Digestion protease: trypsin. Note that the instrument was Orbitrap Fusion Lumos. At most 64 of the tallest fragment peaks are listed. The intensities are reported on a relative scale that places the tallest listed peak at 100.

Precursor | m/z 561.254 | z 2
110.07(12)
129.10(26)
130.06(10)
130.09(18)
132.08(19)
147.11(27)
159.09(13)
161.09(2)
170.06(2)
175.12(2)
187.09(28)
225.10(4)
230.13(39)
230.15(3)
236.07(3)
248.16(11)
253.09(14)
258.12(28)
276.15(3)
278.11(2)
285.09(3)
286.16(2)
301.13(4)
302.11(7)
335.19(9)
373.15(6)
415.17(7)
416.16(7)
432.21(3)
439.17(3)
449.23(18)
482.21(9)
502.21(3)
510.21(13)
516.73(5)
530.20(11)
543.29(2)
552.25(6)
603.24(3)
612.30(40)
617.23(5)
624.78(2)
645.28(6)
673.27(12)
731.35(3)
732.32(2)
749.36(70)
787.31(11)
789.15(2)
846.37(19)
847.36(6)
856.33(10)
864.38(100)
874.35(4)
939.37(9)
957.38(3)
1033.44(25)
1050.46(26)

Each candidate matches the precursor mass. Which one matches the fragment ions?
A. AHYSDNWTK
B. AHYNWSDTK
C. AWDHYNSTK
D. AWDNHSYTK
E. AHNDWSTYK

Option: C; peptide: AWDHYNSTK.

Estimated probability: 99%
Peak assignments: immonium H 110.07; y1-18 129.10; y1-17 130.09; y1 147.11; immonium W 159.09; internal-DH-28 225.10; a2 230.13; y2-18 230.15; y2 248.16; internal-DH 253.09; b2 258.12; internal-YN 278.11; internal-HY 301.13; internal-WD 302.11; y3 335.19; b3 373.15; internal-HYN 415.17; internal-DHY 416.16; y4-17 432.21; internal-WDH 439.17; y4 449.23; a4 482.21; b4 510.21; y8-18^2 516.73; internal-DHYN 530.20; parent-18^2 552.25; y5 612.30; a5 645.28; b5 673.27; y6-18 731.35; y6 749.36; b6 787.31; y7-18 846.37; y7-17 847.36; b7-18 856.33; y7 864.38; b7 874.35; b8-18 957.38; y8-17 1033.44; y8 1050.46